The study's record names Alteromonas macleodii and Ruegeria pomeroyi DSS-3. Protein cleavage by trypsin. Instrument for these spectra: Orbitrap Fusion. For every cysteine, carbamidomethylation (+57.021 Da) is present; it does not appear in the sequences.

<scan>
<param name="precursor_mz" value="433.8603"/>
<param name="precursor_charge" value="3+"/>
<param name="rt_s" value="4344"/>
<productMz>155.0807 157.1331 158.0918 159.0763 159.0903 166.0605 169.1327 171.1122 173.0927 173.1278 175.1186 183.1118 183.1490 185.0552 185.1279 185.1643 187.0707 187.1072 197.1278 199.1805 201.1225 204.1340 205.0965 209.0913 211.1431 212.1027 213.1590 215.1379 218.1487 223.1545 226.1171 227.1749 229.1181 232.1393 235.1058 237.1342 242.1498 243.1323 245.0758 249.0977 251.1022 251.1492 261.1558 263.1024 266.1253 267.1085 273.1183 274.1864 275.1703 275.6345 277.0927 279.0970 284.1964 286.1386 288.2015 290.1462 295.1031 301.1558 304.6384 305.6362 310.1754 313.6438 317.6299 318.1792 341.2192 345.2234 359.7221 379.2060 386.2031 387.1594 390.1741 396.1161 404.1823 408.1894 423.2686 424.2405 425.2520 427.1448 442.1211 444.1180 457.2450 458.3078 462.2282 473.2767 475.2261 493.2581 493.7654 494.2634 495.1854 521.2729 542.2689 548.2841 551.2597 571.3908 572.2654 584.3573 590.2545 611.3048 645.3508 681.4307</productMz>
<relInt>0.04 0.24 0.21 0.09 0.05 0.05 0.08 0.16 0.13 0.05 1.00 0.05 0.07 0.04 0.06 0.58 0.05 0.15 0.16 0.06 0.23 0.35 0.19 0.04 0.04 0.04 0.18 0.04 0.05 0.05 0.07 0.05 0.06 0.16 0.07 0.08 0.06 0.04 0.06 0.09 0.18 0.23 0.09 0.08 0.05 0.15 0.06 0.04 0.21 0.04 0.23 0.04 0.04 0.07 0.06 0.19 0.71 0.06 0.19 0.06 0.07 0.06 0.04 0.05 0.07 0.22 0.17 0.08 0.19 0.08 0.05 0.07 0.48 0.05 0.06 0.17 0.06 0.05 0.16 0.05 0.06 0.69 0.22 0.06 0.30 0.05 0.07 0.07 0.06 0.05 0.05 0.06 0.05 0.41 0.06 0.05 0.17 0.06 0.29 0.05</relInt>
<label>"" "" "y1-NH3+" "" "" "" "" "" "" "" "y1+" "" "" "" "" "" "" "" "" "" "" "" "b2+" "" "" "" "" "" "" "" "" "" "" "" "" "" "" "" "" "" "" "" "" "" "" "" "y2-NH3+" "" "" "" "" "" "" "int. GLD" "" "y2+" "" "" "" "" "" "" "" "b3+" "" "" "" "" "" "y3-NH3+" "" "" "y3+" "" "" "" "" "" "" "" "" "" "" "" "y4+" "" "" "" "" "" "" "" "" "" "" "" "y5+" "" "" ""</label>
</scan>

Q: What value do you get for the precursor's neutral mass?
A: A neutral mass of 1298.559 Da follows from (m/z − 1.00728) × 3.

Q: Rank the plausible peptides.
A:
- FGLDYNDANDR (good)

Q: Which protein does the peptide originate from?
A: Outer membrane porin (SPO3430, Q5LMY2, Ruegeria pomeroyi), residues 37 to 47.

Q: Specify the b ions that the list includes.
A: b2 and b3.

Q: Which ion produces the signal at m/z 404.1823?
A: m/z 404.1823 represents y3+, namely the last 3 residues (NDR), charge 1+.